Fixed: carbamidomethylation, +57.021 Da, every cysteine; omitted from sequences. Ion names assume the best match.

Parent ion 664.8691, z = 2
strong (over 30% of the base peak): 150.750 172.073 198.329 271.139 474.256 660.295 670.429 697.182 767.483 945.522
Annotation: 172.073 b2, 271.139 b3, 945.522 y8
First choice: NGVLPYLRPDGK, probability 90%
Elemental formula: C60H97N17O17
Calculated monoisotopic mass: 1327.7248 Da
Precursor mass error: -0.9 ppm
Explained intensity: 47%
Backbone bonds with an ion: 3 of 11
Protein's organism: Mycobacterium tuberculosis
Observed mass: 1327.724 Da

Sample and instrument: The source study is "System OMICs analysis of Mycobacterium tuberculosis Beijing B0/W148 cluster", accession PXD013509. The sample was obtained from Mycobacterium tuberculosis. Sample details: material: cells; medium: Middlebrook 7H9 with OADC; extract: whole-cell lysate, in-gel trypsin digest. Proteolytic enzyme: trypsin. Spectra were acquired on Q Exactive.